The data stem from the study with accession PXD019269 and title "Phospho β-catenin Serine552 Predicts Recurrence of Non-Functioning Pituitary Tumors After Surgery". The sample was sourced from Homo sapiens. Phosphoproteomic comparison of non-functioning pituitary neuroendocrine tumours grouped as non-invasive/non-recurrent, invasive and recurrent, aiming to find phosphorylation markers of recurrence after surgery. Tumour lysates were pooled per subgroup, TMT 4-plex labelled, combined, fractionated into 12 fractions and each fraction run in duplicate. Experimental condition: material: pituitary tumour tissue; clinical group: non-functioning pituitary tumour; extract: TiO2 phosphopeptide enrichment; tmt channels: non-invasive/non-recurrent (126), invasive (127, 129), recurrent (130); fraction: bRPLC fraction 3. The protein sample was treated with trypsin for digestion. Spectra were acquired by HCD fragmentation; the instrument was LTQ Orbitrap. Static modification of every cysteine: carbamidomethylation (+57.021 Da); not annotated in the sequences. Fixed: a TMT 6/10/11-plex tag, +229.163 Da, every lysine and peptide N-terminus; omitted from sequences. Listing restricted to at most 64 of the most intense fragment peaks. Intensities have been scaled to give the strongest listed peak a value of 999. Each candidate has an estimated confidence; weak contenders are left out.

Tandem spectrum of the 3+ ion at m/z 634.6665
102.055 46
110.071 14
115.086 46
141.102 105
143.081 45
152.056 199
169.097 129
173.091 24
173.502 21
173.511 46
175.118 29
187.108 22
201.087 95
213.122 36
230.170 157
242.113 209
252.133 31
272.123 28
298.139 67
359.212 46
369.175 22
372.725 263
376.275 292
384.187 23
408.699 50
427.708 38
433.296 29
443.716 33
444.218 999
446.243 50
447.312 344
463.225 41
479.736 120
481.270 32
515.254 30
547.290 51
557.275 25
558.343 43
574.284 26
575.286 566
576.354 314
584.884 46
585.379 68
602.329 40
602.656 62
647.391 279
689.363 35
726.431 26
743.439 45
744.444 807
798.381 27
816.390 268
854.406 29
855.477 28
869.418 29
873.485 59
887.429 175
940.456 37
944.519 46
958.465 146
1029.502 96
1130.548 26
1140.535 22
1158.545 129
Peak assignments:
y1 376.275
y2 447.312
y3 576.354
y4 647.391
y5 744.444
y5 2+ 372.725
y6 873.485
y7 944.519
b1 359.212
b2 446.243
b3 575.286
b5 816.390
b6 887.429
b7 958.465
b8 1029.502
b9 1158.545
y3-H2O 558.343
y5-H2O 726.431
y6-H2O 855.477
b3-H2O 557.275
b5-H2O 798.381
b6-H2O 869.418
b7-H2O 940.456
b9-H2O 1140.535
a3 547.290
a9 1130.548
internal-AA-CO 115.086
internal-PA-CO 141.102
internal-AA 143.081
internal-PA 169.097
internal-AE-CO 173.091
internal-AE 201.087
internal-P(ox)Q 242.113
internal-AAE 272.123
internal-AEP 298.139
internal-AAEP 369.175
internal-P(ox)QAA 384.187
immonium E 102.055
tag ion 230.170
Proposed peptides:
#1 ESEP(ox)QAAAEPAEAK [moderate, 75%]
Precursor neutral mass: 1900.978 Da